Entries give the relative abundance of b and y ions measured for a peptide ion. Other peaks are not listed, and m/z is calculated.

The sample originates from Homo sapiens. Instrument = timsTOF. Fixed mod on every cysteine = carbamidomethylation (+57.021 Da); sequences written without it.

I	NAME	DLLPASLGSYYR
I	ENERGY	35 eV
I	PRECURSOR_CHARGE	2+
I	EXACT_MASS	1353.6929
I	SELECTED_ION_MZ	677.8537
Ion m/z, INTENSITY, Annotation
229.118, 52, b2+
342.202, 32, b3+
501.246, 38, y3+
588.278, 24, y4+
597.324, 13, b6+
645.299, 38, y5+
758.383, 15, y6+
845.415, 31, y7+
916.452, 33, y8+
1013.505, 100, y9+
1126.589, 12, y10+

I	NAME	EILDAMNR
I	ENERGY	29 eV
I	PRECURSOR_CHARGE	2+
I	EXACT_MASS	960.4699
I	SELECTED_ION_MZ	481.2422
Ion m/z, INTENSITY, Annotation
243.134, 10, b2+
289.162, 13, y2+
420.202, 12, y3+
471.245, 6, b4+
491.239, 51, y4+
606.266, 62, y5+
719.350, 100, y6+
832.435, 5, y7+

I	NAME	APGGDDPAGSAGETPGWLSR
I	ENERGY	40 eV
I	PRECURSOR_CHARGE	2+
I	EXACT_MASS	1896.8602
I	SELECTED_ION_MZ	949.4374
Ion m/z, INTENSITY, Annotation
375.235, 47, y3+
513.194, 62, b6+
610.247, 36, b7+
715.389, 88, y6+
816.436, 22, y7+
825.337, 46, b10+
896.374, 49, b11+
945.479, 48, y8+
953.396, 74, b12+
1002.500, 38, y9+
1082.438, 52, b13+
1160.569, 100, y11+
1183.486, 40, b14+
1337.560, 33, b16+
1385.681, 83, y14+

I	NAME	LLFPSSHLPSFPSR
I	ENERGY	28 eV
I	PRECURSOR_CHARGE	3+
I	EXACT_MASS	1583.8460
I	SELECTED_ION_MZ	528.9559
Ion m/z, INTENSITY, Annotation
262.151, 36, y2+
359.204, 41, y3+
448.255, 34, b8++
470.754, 42, y8++
506.272, 34, y4+
557.786, 36, y10++
593.304, 50, y5+
606.312, 100, y11++
679.846, 93, y12++
690.357, 56, y6+
736.388, 43, y13++
782.420, 17, b7+
803.441, 30, y7+
940.500, 40, y8+
1114.564, 15, y10+
1211.617, 26, y11+

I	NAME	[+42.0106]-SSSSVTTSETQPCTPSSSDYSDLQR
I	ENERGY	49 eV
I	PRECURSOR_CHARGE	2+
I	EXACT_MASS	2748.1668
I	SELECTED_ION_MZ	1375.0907
Ion m/z, INTENSITY, Annotation
531.289, 100, y4+
591.262, 47, b6+
618.321, 66, y5+
692.310, 49, b7+
779.342, 66, b8+
781.384, 99, y6+
896.411, 52, y7+
908.384, 38, b9+
1009.432, 87, b10+
1137.491, 36, b11+
1234.543, 82, b12+
1254.560, 47, y11+
1355.607, 75, y12+
1495.622, 63, b14+
1612.691, 78, y14+

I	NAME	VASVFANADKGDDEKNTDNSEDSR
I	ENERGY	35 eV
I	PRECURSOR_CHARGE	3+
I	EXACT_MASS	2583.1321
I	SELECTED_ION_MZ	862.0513
Ion m/z, INTENSITY, Annotation
262.151, 50, y2+
519.210, 100, y9++
583.258, 78, y10++
647.779, 65, y11++
705.292, 53, y12++
710.323, 89, b14++
822.322, 48, y7+
855.364, 62, y15++
875.426, 26, b9+
923.370, 45, y8+
1005.418, 86, y18++
1040.936, 98, y19++
1114.470, 62, y20++
1162.001, 23, b22++
1164.005, 67, y21++
1165.508, 72, y10+
1207.521, 69, y22++

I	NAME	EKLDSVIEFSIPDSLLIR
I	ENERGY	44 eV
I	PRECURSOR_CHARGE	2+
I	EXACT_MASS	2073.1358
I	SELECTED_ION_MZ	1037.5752
Ion m/z, INTENSITY, Annotation
371.229, 49, b3+
486.256, 100, b4+
573.288, 35, b5+
601.403, 34, y5+
672.356, 43, b6+
716.430, 36, y6+
785.440, 99, b7+
813.483, 56, y7+
914.483, 27, b8+
926.567, 44, y8+
1013.599, 48, y9+
1061.551, 39, b9+
1148.583, 19, b10+
1160.667, 64, y10+
1261.667, 28, b11+
1289.710, 30, y11+
1402.794, 28, y12+
1473.747, 24, b13+

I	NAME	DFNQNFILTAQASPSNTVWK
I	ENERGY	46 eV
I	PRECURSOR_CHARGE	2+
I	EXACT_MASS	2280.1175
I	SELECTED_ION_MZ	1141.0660
Ion m/z, INTENSITY, Annotation
333.192, 62, y2+
377.146, 52, b3+
432.261, 49, y3+
505.204, 100, b4+
533.308, 49, y4+
619.247, 52, b5+
647.351, 49, y5+
766.315, 20, b6+
831.436, 92, y7+
879.400, 30, b7+
918.468, 74, y8+
989.505, 21, y9+
992.484, 31, b8+
1093.531, 28, b9+
1117.564, 92, y10+
1164.568, 23, b10+
1188.601, 49, y11+
1289.648, 56, y12+
1292.627, 41, b11+
1363.664, 26, b12+
1402.733, 16, y13+
1450.696, 24, b13+
1515.817, 21, y14+
1662.885, 21, y15+